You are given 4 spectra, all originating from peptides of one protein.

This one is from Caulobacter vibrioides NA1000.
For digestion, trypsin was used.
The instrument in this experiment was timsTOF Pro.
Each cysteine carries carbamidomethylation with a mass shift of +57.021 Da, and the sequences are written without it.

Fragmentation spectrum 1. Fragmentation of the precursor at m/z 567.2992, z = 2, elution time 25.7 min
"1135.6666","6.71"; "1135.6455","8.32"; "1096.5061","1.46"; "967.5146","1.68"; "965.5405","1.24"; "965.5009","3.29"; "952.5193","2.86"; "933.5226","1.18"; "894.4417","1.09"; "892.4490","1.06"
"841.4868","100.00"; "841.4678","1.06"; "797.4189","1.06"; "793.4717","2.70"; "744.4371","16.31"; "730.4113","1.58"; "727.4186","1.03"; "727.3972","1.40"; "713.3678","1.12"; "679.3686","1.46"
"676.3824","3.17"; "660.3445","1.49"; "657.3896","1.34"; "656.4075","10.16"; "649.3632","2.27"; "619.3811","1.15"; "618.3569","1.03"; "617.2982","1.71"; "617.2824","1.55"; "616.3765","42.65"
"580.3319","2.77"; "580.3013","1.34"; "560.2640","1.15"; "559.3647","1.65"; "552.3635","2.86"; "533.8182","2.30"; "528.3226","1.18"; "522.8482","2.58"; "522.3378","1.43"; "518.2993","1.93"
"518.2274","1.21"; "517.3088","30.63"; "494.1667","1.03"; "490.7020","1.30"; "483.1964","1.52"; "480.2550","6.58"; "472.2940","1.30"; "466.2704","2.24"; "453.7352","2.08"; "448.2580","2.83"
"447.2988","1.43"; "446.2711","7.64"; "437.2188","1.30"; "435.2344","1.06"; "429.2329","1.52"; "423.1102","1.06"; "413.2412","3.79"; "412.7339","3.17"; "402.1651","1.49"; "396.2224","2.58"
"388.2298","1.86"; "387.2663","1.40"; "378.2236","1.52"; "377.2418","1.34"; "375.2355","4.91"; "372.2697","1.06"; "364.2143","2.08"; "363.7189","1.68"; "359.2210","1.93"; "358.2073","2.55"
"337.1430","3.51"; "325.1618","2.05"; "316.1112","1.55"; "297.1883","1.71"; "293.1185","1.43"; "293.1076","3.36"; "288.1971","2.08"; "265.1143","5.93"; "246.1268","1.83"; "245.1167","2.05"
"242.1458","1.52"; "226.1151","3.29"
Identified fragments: {"y3": 375.2355, "y4": 446.2711, "y5": 517.3088, "y6": 616.3765, "y7": 744.4371, "y8": 841.4868, "b2": 293.1185, "b4": 518.2274, "b5": 617.2982, "y3-NH3": 358.2073, "y7-NH3": 727.4186, "y7-H2O^2+": 363.7189, "y7-NH3^2+": 364.2143, "y8-NH3^2+": 412.7339, "y9-H2O": 952.5193, "a2": 265.1143, "int(PQVA)": 396.2224}
Sequence: YEPQVAALSR
ID confidence: very high
Next best: none

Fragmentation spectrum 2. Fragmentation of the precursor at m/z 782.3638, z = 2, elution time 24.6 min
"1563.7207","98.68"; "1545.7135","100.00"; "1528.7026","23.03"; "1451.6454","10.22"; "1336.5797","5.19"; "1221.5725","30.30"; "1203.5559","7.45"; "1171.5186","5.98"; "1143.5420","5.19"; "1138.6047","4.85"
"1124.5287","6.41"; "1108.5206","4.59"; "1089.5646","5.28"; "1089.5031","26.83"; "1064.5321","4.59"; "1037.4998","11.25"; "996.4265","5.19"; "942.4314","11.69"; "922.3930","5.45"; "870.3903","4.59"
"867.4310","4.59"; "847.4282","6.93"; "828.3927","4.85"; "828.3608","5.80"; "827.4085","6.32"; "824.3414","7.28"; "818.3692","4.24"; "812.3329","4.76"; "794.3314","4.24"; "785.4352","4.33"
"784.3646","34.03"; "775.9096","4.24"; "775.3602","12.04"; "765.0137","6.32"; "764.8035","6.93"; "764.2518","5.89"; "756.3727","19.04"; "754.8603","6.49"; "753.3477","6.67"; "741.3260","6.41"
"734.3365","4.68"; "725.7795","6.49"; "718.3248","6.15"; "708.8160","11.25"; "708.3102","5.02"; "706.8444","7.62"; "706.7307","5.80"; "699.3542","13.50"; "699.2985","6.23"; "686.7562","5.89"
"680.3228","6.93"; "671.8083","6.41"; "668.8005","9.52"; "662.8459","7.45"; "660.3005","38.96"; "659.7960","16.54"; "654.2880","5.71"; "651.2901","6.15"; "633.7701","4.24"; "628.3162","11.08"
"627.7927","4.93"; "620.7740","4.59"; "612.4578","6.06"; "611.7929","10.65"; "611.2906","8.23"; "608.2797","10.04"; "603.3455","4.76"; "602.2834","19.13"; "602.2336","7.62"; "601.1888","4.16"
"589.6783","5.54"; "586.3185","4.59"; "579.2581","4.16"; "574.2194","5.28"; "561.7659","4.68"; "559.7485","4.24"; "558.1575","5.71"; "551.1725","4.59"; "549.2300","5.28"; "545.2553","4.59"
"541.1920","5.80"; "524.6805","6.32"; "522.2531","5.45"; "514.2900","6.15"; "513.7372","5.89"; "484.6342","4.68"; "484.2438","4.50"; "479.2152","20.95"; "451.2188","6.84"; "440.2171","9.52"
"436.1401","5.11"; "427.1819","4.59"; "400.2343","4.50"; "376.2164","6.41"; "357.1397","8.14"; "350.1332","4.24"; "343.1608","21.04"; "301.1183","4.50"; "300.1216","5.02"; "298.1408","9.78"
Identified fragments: {"y4": 376.2164, "y6": 603.3455, "y10": 1037.4998, "y11": 1124.5287, "y12": 1221.5725, "y12^2+": 611.2906, "y13": 1336.5797, "y13^2+": 668.8005, "b3": 343.1608, "b4": 440.2171, "b7": 699.2985, "y6-NH3": 586.3185, "y8-H2O": 847.4282, "y12-H2O": 1203.5559, "y12-H2O^2+": 602.2834, "y13-H2O^2+": 659.7960, "y13-NH3^2+": 660.3005, "b8-H2O": 828.3608, "p": 1563.7207, "int(DPSG)": 357.1397, "y12^2+ 13C": 611.7929}
Sequence: LNDPSGDFDNLGATK
ID confidence: very high
Next best: none

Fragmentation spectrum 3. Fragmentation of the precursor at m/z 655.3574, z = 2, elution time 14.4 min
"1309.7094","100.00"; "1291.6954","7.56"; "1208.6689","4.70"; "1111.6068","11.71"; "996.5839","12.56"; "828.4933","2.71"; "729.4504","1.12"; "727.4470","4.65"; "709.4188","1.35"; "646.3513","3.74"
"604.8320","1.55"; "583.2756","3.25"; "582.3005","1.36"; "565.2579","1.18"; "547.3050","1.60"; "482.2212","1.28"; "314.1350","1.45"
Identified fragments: {"y7": 727.4470, "y8": 828.4933, "y10": 996.5839, "y11": 1111.6068, "y12": 1208.6689, "y12^2+": 604.8320, "b3": 314.1350, "b5": 482.2212, "b6": 583.2756, "b12^2+": 582.3005, "y11-H2O^2+": 547.3050, "b6-H2O": 565.2579, "p-H2O^2+": 646.3513, "p": 1309.7094}
Sequence: TPDPATPALKGNK
ID confidence: very high
Next best: none

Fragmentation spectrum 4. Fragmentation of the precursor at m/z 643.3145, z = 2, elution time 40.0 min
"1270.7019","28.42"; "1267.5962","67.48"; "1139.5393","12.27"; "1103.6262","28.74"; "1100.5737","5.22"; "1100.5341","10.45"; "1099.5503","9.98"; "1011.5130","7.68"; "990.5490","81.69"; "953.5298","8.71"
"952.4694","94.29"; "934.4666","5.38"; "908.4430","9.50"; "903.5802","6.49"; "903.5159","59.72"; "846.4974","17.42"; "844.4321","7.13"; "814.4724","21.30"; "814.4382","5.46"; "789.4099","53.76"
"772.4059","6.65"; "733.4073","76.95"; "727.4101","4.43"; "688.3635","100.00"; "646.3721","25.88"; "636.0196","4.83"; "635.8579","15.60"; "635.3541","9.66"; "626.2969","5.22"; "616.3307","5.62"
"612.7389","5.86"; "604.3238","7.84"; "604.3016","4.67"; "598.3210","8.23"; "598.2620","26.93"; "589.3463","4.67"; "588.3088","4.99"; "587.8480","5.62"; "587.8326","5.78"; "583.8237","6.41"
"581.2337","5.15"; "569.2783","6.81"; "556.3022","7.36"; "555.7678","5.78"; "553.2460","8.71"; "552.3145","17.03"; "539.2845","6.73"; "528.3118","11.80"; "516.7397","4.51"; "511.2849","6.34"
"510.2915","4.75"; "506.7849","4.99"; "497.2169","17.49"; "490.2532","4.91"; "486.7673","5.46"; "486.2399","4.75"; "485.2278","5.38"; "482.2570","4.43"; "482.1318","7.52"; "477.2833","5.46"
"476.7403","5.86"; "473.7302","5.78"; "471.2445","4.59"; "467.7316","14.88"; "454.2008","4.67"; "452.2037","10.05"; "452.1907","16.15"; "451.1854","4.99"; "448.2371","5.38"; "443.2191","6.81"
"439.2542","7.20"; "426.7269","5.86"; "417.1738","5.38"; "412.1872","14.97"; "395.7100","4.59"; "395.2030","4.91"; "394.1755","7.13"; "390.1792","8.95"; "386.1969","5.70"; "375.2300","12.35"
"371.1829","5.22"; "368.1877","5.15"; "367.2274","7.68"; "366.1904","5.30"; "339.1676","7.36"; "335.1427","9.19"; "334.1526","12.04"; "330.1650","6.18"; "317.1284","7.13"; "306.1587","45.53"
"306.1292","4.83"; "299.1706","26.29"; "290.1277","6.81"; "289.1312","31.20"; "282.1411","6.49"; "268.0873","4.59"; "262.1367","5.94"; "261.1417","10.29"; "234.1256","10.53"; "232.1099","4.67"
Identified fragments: {"y3": 375.2300, "y4": 490.2532, "y6": 688.3635, "y7": 789.4099, "y7^2+": 395.2030, "y8": 952.4694, "y8^2+": 476.7403, "y9": 1099.5503, "b2": 334.1526, "b3": 497.2169, "b4": 598.2620, "y7-H2O^2+": 386.1969, "y8-H2O": 934.4666, "y8-H2O^2+": 467.7316, "a2": 306.1587, "int(FYT-H2O)": 394.1755, "int(FYT)": 412.1872}
Sequence: WFYTPTDSLR
ID confidence: very high
Next best: none

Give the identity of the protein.
TonB-dependent receptor (CCNA_01859, A0A0H3C8C8).

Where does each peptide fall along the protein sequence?
WFYTPTDSLR (229-238), YEPQVAALSR (339-348), LNDPSGDFDNLGATK (516-530), TPDPATPALKGNK (561-573).

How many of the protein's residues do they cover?
In residues: 48 of 677, or 7%.